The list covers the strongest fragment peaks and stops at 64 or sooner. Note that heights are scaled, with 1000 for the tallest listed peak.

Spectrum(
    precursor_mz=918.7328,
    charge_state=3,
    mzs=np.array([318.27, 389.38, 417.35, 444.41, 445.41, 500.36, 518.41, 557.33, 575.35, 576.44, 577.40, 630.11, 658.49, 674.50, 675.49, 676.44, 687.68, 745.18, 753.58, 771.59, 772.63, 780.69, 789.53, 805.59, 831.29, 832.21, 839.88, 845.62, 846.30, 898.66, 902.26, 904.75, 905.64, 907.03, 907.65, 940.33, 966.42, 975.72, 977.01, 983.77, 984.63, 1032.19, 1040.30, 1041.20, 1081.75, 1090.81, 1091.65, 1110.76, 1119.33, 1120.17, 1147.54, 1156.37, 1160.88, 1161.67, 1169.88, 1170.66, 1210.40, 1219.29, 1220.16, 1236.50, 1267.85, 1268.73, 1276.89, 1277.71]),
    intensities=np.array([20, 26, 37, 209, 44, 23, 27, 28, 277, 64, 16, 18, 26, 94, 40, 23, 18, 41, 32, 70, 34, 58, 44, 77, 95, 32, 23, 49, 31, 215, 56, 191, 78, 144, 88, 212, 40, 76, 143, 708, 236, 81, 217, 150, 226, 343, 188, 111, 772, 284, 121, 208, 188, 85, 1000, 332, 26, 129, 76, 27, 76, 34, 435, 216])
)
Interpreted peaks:
| m/z | ion |
|---|---|
| 444.41 | y4 |
| 674.50 | y6 |
| 805.59 | y7 |
| 1236.50 | y12 |
| 745.18 | y14++ |
| 780.69 | y15++ |
| 831.29 | y16++ |
| 904.75 | y17++ |
| 940.33 | y18++ |
| 983.77 | y19++ |
| 1040.30 | y20++ |
| 1119.33 | y22++ |
| 1169.88 | y23++ |
| 1219.29 | y24++ |
| 1276.89 | y25++ |
| 318.27 | b3 |
| 417.35 | b4 |
| 518.41 | b5 |
| 789.53 | b8 |
| 975.72 | b20++ |
| 1156.37 | b23++ |
| 500.36 | b5-H2O |
| 658.49 | b7-H2O |
| 1032.19 | b21-H2O++ |
| 575.35 | y5 or b6 |
| 1081.75 | b22-H2O++ or y21-H2O++ |
| 1090.81 | y21++ or b22++ |
| 445.41 | y4 13C |
| 675.49 | y6 13C |
Top hit: TTDVTGTISAFTADDGSSAEMVMPGDR and a sodium ion in place of a proton (+21.982 Da), position not fixed by the fragments
How sure: 0.90
Precursor neutral mass: 2753.177 Da

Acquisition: Species listed for the study: Synechococcus sp. and Picosynechococcus sp. PCC 7002. APEX2 proximity labelling was used to map the thylakoid lumen proteome of the cyanobacterium Synechococcus sp. PCC 7002. Biotinylated proteins from cells expressing lumen-targeted PsbU-APEX2 were compared with those from cells expressing cytoplasmic GFP-APEX2 (two independent samples each) by label-free proteomics. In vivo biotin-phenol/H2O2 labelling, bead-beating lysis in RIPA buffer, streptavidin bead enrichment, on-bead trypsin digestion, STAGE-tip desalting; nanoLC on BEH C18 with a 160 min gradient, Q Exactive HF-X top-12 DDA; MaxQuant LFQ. Recorded for this sample: strain: PCC 7002; material: cells; medium: A+ medium, 37 °C, continuous light; treatment: biotin-phenol 2.5 mM 30 min then H2O2 10 mM 1 min (APEX2 labelling); extract: streptavidin enrichment of biotinylated proteins, on-bead trypsin digest. Proteins were subjected to digestion with trypsin. Analysis was carried out on Q Exactive HF-X. Expect fragment mass errors of up to 0.5 m/z.